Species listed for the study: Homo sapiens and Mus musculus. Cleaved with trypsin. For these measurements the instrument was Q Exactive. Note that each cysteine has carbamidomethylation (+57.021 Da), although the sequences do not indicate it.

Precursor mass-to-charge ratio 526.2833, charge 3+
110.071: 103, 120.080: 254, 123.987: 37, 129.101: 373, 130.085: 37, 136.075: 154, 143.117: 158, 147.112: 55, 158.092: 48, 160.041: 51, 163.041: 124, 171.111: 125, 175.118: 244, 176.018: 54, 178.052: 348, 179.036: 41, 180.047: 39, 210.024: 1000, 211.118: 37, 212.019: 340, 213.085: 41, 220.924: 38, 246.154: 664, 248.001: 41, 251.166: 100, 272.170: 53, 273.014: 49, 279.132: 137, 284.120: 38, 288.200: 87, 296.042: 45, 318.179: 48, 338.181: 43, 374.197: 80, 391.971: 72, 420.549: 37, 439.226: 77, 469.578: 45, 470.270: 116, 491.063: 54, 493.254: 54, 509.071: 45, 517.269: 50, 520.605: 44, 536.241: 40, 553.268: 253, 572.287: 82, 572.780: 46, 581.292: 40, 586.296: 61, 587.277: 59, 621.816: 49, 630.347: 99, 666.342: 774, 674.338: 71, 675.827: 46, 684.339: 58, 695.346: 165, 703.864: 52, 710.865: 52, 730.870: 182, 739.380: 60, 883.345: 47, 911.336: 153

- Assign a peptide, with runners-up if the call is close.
  VAFVNFRRPEDAR
How sure: 99%

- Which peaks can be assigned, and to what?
  120.080 [F immonium], 143.117 [a_2], 158.092 [y_1-NH3], 171.111 [b_2], 175.118 [y_1], 246.154 [y_2], 318.179 [b_3], 469.578 [y_11³⁺], 493.254 [y_12³⁺], 520.605 [p-NH3³⁺], 572.287 [y_9-NH3²⁺], 587.277 [y_5], 621.816 [y_10-NH3²⁺], 666.342 [b_11²⁺], 695.346 [y_11-NH3²⁺], 703.864 [y_11²⁺], 730.870 [y_12-NH3²⁺], 739.380 [y_12²⁺]